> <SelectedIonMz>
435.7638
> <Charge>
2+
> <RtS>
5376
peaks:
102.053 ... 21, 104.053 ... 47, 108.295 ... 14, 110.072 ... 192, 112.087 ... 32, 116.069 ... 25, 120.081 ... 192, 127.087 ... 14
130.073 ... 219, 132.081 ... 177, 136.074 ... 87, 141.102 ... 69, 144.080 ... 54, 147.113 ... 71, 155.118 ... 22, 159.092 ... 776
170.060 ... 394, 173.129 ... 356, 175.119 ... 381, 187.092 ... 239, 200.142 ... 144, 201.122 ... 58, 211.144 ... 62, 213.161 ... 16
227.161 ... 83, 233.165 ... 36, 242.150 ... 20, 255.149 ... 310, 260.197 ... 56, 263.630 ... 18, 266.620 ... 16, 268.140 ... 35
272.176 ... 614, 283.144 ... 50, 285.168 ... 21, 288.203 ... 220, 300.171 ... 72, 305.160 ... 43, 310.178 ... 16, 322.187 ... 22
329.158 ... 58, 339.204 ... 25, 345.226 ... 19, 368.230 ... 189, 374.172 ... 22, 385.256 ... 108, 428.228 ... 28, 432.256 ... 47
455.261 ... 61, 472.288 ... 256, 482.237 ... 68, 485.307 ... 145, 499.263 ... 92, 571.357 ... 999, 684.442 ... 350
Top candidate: WIVSPLR, very high, 99%
Mods: none; Calculated mass: 869.5123 Da; Error: +0.8 ppm; Share of listed intensity explained: 53%; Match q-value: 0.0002; Protein: Fatty acid synthase (FASN, P12276); Protein positions: 1550-1556
Marked peaks:
m/z 112.087: immonium R-NH3
m/z 159.092: immonium W
m/z 175.119: y1
m/z 211.144: int. PL
m/z 213.161: int. IV
m/z 272.176: a2
m/z 288.203: y2
m/z 300.171: b2
m/z 368.230: y3-NH3
m/z 385.256: y3
m/z 455.261: y4-NH3
m/z 472.288: y4
m/z 571.357: y5
m/z 684.442: y6

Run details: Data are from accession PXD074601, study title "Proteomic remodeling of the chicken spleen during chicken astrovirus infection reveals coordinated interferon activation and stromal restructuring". Sample species: Gallus gallus. Conditions of this sample: strain: specific-pathogen-free White Leghorn; material: spleen; time: 4 days post-infection. The digestion used trypsin. MS used: Q Exactive.